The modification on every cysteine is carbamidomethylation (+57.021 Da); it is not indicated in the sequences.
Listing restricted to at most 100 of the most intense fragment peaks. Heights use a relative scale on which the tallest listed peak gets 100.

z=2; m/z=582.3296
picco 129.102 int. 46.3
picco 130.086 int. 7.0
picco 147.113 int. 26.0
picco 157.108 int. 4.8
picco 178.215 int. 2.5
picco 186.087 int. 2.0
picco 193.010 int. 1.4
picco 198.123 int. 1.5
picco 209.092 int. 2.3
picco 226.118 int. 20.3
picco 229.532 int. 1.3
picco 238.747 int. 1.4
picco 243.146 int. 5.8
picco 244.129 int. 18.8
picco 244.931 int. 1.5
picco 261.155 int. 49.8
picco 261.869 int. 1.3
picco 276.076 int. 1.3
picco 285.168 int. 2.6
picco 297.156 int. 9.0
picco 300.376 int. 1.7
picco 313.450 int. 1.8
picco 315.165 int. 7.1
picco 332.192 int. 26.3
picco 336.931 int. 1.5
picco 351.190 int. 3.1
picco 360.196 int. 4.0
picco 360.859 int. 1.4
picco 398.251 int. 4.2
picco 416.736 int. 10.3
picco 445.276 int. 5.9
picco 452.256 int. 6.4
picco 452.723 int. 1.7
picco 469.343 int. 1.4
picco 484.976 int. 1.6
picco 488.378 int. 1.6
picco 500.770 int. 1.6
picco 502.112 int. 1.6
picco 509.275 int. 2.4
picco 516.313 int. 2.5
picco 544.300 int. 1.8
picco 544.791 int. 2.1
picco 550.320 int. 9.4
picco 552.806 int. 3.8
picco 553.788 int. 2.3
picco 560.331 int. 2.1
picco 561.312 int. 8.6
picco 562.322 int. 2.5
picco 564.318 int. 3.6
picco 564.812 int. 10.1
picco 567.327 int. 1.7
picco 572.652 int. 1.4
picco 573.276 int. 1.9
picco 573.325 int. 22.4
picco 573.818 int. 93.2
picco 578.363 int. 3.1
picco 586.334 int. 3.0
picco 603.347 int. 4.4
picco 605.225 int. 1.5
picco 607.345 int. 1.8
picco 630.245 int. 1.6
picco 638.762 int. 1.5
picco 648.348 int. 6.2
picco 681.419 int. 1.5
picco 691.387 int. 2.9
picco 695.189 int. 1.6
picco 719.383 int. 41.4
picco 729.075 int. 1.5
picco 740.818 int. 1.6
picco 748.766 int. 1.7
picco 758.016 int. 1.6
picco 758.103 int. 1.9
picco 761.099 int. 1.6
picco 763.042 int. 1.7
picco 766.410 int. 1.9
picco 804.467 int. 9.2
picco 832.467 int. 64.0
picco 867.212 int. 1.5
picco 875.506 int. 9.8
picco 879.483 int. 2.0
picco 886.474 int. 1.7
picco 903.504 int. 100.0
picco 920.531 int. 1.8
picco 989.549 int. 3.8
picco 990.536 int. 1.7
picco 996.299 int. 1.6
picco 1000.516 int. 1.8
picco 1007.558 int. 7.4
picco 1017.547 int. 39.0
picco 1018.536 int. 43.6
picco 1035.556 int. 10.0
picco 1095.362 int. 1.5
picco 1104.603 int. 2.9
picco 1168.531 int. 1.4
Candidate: RQLYSALANK
Match confidence: 0.99
Molecular formula: C51H86N16O15; Calculated mass: 1162.6459 Da; Precursor error: -1.0 ppm; Intensity explained: 76%; Backbone bonds with an ion: 9 of 9; Neutral mass: 1162.645 Da
Fragment annotation: 129.102: y1-18; 130.086: y1-17; 147.113: y1; 186.087: int(AN); 243.146: y2-18; 244.129: y2-17; 261.155: y2; 285.168: b2; 315.165: y3-17; 332.192: y3; 351.190: b6-18^2; 360.196: b6^2; 398.251: b3; 416.736: b7^2; 445.276: y4; 452.256: b8^2; 509.275: b9^2; 516.313: y5; 561.312: b4; 573.325: precursor-18^2; 573.818: precursor-17^2; 603.347: y6; 648.348: b5; 691.387: a6; 719.383: b6; 766.410: y7; 804.467: a7; 832.467: b7; 875.506: a8; 886.474: b8-17; 903.504: b8; 989.549: y9-18; 1000.516: b9-17; 1007.558: y9; 1017.547: b9

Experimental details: Conditions of this sample: run type: standard. The peptide ions were fragmented by HCD. Source: synthetic peptides.